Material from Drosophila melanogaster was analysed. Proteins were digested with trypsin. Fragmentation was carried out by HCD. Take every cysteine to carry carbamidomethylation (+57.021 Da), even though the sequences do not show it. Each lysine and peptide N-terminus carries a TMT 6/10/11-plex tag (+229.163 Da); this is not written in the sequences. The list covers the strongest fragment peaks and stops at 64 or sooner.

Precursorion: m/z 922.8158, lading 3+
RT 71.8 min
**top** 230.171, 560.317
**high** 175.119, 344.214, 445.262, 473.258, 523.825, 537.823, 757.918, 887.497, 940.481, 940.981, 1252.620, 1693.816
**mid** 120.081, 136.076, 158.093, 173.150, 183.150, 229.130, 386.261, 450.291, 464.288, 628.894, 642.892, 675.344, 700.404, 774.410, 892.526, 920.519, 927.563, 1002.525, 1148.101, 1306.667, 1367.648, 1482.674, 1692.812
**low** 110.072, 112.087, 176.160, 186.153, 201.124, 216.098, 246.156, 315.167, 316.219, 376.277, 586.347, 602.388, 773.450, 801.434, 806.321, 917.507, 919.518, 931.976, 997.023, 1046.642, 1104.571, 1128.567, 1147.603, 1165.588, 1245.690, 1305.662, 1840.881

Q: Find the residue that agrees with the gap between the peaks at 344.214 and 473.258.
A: The residue matching the gap of 129.044 is glutamate (E), residue mass 129.043.

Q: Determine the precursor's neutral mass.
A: Evaluating 3 × (m/z − 1.00728) gives 2765.426 Da.

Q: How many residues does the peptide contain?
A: Number of residues: 21.

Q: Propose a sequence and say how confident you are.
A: NEPKFPIDDSYDIVDSAGVAR (confidence 99%)

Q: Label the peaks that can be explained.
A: imm. R-17 = 112.087 | imm. F = 120.081 | imm. Y = 136.076 | y1-17 = 158.093 | y1 = 175.119 | internal SAG = 216.098 | y2-17 = 229.130 | tag ion = 230.171 | y2 = 246.156 | internal SAGV = 315.167 | a1 = 316.219 | b1 = 344.214 | a2 = 445.262 | b4(2+) = 464.288 | b2 = 473.258 | b5(2+) = 537.823 | y6 = 560.317 | b6(2+) = 586.347 | internal PKF = 602.388 | b7(2+) = 642.892 | y7 = 675.344 | b8(2+) = 700.404 | b9(2+) = 757.918 | y8 = 774.410 | b10(2+) = 801.434 | y9 = 887.497 | b4 = 927.563 | b12(2+) = 940.481 | b12(2+)+i = 940.981 | b13(2+) = 997.023 | y10 = 1002.525 | y11 = 1165.588 | y12 = 1252.620 | y13 = 1367.648 | y14 = 1482.674 | y16 = 1692.812 | y16+i = 1693.816

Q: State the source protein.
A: Collagen alpha-1(IV) chain (Col4a1, P08120), residues 45 to 65 (not unique: other genes encoding it, 1).

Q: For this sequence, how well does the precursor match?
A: The m/z calculates to 922.8165, so the error is -0.8 ppm.

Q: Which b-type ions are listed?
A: b1, b2, b4, b5, b6, b7, b8, b9, b10, b12 and b13.

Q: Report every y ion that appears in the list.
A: y1, y2, y6, y7, y8, y9, y10, y11, y12, y13, y14 and y16.